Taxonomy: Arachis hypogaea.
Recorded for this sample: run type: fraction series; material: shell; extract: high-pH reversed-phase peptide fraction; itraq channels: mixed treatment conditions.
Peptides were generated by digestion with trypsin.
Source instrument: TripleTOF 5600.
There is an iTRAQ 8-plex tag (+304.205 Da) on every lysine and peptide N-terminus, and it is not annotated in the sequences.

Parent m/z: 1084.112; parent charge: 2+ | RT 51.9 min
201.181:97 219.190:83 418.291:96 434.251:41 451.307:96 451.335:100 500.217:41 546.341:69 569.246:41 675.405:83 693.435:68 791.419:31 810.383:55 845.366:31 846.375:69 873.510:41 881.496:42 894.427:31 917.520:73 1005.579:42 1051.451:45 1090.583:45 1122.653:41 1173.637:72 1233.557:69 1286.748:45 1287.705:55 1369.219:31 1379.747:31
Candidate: IQELEQQISTLEK
Conf.: confident
Mods: only the fixed ones
Elemental formula: C81[13C]14H163N23[15N]2O31
Share of listed intensity explained: 41%
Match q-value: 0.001
Neutral mass: 2166.209 Da
Residues whose order the peaks leave open: S9-T10, L11-E12
Peak identities:
| m/z | ion |
|---|---|
| 418.29 | b1 |
| 451.31 | y1 |
| 546.34 | b2 |
| 675.41 | b3 |
| 693.44 | y3 |
| 917.52 | b5 |
| 1122.65 | y7 |
| 1173.64 | b7 |
| 1286.75 | b8 |
| 1379.75 | y9 |